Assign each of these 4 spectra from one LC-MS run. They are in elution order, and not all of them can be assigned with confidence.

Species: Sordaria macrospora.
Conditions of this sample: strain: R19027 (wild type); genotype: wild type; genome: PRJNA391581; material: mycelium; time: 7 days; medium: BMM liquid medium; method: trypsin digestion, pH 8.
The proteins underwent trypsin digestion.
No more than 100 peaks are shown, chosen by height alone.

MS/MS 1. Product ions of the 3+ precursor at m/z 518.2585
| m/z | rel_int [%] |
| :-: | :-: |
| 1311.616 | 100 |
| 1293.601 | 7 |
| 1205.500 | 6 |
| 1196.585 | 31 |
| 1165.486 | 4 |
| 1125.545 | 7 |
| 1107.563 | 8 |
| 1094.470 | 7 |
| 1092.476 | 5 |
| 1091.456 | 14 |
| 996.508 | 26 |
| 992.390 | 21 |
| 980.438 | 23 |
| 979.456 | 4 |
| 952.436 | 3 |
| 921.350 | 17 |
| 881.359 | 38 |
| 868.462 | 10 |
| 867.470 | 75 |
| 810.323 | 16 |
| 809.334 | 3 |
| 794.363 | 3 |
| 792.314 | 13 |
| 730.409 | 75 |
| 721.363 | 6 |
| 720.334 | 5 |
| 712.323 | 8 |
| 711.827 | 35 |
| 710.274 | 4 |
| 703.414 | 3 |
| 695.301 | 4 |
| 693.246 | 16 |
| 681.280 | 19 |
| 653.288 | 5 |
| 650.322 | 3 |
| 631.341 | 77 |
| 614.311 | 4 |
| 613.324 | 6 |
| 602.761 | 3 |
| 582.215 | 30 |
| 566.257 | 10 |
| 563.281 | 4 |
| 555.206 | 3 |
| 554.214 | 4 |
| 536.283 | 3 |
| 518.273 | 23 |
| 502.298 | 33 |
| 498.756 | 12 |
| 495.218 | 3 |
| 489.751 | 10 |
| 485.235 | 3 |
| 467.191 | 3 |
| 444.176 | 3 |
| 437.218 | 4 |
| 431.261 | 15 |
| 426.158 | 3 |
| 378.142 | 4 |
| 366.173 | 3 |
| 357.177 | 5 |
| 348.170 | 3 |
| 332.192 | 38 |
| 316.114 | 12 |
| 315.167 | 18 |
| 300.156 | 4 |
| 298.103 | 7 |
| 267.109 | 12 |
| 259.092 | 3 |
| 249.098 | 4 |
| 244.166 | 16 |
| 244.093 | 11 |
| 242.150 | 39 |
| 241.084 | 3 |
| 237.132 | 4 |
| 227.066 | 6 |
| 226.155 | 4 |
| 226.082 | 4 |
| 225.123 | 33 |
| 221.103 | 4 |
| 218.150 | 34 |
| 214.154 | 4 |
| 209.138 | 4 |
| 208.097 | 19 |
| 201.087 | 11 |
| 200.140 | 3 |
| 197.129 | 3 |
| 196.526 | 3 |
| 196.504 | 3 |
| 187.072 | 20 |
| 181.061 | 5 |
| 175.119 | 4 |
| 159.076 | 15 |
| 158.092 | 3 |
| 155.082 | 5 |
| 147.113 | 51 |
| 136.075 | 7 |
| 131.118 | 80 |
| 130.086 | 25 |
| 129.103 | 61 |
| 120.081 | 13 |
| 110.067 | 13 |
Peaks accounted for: -
Sequence: not identified

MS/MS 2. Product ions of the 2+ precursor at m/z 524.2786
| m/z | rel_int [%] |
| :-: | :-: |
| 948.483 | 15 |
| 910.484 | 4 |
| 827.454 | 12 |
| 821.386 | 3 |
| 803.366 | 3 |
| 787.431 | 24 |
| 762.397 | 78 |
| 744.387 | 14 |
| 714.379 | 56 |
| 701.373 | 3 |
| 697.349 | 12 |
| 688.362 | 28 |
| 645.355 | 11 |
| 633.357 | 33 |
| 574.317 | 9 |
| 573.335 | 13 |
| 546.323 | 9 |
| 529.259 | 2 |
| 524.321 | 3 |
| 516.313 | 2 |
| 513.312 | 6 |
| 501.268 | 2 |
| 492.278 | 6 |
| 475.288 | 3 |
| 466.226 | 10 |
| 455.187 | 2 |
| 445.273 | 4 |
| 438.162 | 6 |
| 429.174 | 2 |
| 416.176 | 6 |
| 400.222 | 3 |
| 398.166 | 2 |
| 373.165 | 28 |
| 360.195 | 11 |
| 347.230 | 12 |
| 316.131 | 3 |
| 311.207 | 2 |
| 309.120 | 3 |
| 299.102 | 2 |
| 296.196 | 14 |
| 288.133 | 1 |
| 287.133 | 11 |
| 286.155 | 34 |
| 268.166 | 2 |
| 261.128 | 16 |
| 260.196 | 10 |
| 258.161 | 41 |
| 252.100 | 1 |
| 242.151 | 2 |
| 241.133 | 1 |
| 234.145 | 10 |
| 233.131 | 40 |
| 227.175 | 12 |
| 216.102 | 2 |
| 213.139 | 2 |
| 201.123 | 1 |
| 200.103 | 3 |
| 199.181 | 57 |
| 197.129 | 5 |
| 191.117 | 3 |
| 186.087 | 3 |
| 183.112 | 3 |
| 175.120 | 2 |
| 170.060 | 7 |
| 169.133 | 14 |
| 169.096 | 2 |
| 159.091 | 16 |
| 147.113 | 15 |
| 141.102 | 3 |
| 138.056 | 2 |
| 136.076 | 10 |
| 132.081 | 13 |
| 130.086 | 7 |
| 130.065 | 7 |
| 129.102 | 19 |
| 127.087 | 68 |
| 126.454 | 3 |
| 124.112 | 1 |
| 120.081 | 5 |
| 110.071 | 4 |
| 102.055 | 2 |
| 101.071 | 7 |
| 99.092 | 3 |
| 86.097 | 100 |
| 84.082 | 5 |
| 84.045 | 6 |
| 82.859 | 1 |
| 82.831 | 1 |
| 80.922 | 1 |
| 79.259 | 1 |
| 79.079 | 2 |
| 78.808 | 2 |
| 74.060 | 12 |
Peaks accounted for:
  86.097 imm(L/I)
  762.397 y7
  258.161 a2
  286.155 b2
  633.357 y6
  129.102 y1-H2O
  159.091 imm(W)
  147.113 y1
  948.483 y8
  744.387 y7-H2O
  347.230 y3
  287.133 SAQ internal
  234.145 y2
  466.226 y8-NH3++
  546.323 y5
  101.071 imm(Q)
  130.086 y1-NH3
  416.176 ESAQ internal
  84.045 imm(E-H2O)
  84.082 imm(K-NH3)
  475.288 y4
  400.222 SAQL internal
  102.055 imm(E)
Sequence: VWESAQLSK
Confidence in the match: secure
Likely co-fragmented peptide: M[Oxidation]LVDGAGQIK, charge 2, m/z 524.28; its peaks: y2 260.196, b2 261.128, b3 360.195, y4 445.273, y5 516.313, y6 573.335, y7 688.362, y8 787.431

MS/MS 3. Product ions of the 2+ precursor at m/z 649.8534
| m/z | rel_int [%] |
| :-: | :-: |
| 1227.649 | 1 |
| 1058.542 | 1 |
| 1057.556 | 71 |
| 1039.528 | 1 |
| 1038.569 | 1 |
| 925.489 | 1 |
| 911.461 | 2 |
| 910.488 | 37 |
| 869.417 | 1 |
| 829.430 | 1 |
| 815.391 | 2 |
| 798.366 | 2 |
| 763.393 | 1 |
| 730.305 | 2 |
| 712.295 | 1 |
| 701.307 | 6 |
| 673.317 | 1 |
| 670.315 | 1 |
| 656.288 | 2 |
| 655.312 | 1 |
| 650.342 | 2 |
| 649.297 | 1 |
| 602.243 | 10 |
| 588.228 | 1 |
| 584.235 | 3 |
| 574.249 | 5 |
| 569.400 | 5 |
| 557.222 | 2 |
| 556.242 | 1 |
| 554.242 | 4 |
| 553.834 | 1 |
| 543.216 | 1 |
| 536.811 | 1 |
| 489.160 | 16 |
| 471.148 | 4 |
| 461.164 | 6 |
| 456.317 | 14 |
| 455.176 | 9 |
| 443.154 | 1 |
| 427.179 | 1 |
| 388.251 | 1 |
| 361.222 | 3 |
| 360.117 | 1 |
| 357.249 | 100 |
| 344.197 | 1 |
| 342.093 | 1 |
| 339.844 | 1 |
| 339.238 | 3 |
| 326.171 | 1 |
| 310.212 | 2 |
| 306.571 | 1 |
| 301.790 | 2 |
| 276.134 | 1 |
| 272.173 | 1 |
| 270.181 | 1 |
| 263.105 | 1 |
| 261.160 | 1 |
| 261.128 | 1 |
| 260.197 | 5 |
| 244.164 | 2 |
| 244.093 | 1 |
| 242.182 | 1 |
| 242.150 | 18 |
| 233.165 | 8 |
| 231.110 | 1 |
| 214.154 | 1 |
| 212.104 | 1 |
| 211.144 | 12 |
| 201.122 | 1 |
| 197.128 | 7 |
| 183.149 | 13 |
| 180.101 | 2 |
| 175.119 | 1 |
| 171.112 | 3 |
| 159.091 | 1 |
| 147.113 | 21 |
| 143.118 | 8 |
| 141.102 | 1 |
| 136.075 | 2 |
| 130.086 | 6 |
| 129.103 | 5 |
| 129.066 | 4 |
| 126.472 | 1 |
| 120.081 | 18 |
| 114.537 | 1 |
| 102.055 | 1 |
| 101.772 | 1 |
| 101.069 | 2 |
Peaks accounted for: -
Sequence: not identified

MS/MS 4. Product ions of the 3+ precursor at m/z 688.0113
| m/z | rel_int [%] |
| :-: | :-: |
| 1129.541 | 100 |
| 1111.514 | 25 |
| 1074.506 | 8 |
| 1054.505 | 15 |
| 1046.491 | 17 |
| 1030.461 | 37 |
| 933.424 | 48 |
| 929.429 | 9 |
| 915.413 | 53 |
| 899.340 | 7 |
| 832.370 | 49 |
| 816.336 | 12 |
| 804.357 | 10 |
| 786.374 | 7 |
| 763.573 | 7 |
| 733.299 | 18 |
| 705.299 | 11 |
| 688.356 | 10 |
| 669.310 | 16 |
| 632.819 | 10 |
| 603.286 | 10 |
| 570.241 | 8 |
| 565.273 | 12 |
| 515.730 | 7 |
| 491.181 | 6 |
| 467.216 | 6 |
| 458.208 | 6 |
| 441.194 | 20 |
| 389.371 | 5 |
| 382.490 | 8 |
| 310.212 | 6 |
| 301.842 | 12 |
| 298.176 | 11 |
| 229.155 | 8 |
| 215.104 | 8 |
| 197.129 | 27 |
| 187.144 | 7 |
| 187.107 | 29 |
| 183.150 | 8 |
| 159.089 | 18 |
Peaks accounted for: -
Sequence: no confident match